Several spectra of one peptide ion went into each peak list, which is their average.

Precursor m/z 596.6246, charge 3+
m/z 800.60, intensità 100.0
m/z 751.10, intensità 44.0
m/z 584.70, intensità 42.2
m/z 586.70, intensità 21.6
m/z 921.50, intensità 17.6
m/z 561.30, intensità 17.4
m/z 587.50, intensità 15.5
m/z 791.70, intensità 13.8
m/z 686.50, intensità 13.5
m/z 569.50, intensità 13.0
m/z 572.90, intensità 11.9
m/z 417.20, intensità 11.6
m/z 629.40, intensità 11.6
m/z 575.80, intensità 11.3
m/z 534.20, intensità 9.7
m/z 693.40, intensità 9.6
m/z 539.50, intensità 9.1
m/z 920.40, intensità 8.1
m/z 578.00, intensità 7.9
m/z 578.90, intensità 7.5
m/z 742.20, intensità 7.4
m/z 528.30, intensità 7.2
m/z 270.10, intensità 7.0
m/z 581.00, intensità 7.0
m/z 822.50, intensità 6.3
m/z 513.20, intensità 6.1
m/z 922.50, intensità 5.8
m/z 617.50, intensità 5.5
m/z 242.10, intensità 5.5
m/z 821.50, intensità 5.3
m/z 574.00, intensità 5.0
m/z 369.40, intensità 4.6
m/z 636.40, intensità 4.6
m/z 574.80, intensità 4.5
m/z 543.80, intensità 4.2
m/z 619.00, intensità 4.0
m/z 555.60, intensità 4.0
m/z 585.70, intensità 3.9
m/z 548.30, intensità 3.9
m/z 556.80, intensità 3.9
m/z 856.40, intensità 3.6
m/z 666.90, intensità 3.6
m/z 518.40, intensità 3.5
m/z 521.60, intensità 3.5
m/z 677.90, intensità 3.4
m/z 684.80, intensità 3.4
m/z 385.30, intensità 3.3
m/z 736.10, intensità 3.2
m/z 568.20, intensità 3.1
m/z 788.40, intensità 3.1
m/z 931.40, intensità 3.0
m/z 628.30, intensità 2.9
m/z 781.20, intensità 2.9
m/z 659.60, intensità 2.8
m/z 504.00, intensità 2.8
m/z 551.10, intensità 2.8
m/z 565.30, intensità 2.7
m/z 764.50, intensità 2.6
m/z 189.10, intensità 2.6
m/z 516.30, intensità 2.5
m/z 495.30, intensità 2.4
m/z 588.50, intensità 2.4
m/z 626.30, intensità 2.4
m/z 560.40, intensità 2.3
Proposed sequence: STVDQIHNEM[Oxidation]TVLER [near certain]
Modifications: oxidation on M10; Formula: C73H122N22O28S; Matched intensity: 44%; Cleavages seen: 8 of 14; From protein: MAP kinase kinase kinase wis4 (wis4, O14299); Protein positions: 1078-1092; Organism: Schizosaccharomyces pombe
Peak annotations: 189.10 -> b2; 270.10 -> b3-H2O; 417.20 -> y3; 516.30 -> y4; 534.20 -> y13+++; 572.90 -> y9++; 586.70 -> b10++; 617.50 -> y5; 626.30 -> b6-H2O; 629.40 -> y10++; 686.50 -> b12++; 693.40 -> y11++; 751.10 -> y12++; 800.60 -> y13++

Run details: Taxonomy: Schizosaccharomyces pombe. The fragments were produced by CID. Fragment masses are of low resolution, good to about 0.5 m/z.